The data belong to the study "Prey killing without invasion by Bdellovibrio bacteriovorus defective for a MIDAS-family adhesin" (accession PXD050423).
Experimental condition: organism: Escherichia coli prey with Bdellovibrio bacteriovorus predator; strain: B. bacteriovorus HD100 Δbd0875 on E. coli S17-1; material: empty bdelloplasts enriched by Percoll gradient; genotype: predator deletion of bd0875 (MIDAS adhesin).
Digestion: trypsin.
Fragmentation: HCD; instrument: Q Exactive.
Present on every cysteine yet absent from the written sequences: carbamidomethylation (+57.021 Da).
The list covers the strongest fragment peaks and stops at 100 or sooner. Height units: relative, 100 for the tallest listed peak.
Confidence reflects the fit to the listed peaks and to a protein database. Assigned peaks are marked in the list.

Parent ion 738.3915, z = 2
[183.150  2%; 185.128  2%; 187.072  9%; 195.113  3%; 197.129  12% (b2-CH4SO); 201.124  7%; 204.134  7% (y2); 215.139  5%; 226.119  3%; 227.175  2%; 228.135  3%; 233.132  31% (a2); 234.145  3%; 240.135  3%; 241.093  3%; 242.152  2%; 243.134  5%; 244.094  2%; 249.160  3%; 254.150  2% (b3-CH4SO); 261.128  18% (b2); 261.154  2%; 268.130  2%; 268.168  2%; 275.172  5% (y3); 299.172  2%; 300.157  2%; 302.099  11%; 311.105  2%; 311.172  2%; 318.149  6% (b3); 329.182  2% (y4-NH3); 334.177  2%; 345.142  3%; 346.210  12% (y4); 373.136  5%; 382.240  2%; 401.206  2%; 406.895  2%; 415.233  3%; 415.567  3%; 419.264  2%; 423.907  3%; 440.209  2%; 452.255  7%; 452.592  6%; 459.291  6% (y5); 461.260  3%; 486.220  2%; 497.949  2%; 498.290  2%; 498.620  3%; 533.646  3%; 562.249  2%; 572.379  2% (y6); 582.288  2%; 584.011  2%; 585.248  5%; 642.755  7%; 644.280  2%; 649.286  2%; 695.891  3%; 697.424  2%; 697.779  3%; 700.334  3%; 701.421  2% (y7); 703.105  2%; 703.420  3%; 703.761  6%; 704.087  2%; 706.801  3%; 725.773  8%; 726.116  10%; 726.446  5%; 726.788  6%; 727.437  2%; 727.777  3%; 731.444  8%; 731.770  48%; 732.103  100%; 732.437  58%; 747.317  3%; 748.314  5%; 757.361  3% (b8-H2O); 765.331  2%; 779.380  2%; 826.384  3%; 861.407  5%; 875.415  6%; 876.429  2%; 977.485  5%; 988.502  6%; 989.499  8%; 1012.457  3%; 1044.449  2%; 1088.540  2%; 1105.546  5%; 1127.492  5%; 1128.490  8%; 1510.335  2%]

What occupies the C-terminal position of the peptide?
That is lysine (K).

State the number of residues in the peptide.
15 residues long.

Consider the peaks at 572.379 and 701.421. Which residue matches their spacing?
The spacing of 129.042 matches glutamate (E), whose residue mass is 129.043.

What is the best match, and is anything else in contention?
M[+15.9949]LGADSALEIIAAGK
Conf.: 0.99

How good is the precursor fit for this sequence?
The calculated m/z is 738.3923, so the error is -1.1 ppm.

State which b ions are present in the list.
b2 and b3.

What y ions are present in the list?
y2, y3, y4, y5, y6 and y7.

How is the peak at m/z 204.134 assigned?
The peak at m/z 204.134 comes from y2, that is, the last 2 residues (GK), charge 1+.